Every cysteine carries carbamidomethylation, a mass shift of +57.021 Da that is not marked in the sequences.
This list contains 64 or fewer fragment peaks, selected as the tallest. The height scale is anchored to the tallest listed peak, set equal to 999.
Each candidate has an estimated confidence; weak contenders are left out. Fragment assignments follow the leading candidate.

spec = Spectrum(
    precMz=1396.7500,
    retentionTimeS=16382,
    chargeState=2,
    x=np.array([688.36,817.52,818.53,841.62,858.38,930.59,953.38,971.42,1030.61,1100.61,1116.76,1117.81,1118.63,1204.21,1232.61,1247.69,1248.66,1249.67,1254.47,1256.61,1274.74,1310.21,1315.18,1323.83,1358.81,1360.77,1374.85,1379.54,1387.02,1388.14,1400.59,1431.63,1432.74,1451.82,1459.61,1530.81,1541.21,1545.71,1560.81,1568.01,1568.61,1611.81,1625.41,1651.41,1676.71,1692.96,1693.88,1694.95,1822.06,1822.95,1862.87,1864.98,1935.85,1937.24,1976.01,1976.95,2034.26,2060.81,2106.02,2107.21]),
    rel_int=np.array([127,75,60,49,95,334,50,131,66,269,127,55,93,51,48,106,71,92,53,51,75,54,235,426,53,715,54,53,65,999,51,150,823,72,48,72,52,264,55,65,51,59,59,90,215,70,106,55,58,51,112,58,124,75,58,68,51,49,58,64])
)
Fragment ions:
| m/z | ion |
|---|---|
| 1388.14 | prec-H2O²⁺ |
| 1432.74 | y13 |
| 1360.77 | b12 |
| 1323.83 | b24²⁺ |
| 930.59 | y8 |
| 1100.61 | b10 |
| 1545.71 | b14 or y14 |
| 1676.71 | b15 |
| 1431.63 | b13 |
| 971.42 | b9 |
| 688.36 | y6 |
| 1116.76 | y10 |
| 1862.87 | b17 |
| 1247.69 | y11 or b11 |
| 858.38 | b8 |
| 817.52 | y7 |
| 1692.96 | y15 |
| 1976.95 | b18 iso1 |
| 1822.06 | y16 |
| 1976.01 | b18 |
| 1117.81 | y10 iso1 |
| 1822.95 | y16 iso1 |
| 2034.26 | y18 |
| 953.38 | b9-H2O |
Top hit: ADVTKEDVIEFIANMSVLELSELVK [firm, 99%]
Mods: none; Theoretical neutral mass: 2791.4565 Da; Mass error: +10.4 ppm; Explained intensity: 69%; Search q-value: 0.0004; From protein: Large ribosomal subunit protein bL12 (rplL, S7T7B5); Position in protein: 2-26; Protein's organism: Desulfococcus multivorans

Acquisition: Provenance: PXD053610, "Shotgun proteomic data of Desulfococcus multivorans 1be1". This sample is of Desulfococcus multivorans DSM 2059 origin. Conditions of this sample: strain: 1be1 (DSM 2059); material: cells; extract: whole-cell lysate, tryptic digest (soluble proteins, shotgun). Proteolysis was carried out with trypsin. Note that the instrument was Bruker Daltonics amaZon series. MS2 resolution: low (0.5 m/z tolerance).